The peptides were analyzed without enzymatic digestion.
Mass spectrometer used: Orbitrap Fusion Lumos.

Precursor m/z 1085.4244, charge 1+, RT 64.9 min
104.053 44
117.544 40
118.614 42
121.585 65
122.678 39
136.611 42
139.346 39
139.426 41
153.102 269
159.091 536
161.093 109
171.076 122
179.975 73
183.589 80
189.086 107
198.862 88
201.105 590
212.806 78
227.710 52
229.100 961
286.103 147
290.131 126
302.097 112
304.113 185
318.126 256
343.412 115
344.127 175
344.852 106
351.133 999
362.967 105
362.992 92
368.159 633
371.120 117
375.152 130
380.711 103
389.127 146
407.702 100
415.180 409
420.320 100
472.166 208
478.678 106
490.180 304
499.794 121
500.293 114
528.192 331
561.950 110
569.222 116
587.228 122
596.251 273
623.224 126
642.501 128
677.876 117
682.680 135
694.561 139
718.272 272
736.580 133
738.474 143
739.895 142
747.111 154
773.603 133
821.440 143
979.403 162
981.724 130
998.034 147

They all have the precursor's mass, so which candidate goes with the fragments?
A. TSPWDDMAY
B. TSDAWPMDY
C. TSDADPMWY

C
In terms of matched b and y ions, the counts are 1 for A, 3 for B and 8 for C.

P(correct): 99%
Peak assignments:
104.05: imm(M)
159.09: imm(W)
161.09: a2
189.09: b2
302.10: internal-DAD
304.11: b3
344.13: internal-DPM
368.16: y2
375.15: b4
389.13: internal-SDAD
415.18: internal-PMW
472.17: b5-H2O
490.18: b5
569.22: b6-H2O
587.23: b6
596.25: y4
718.27: b7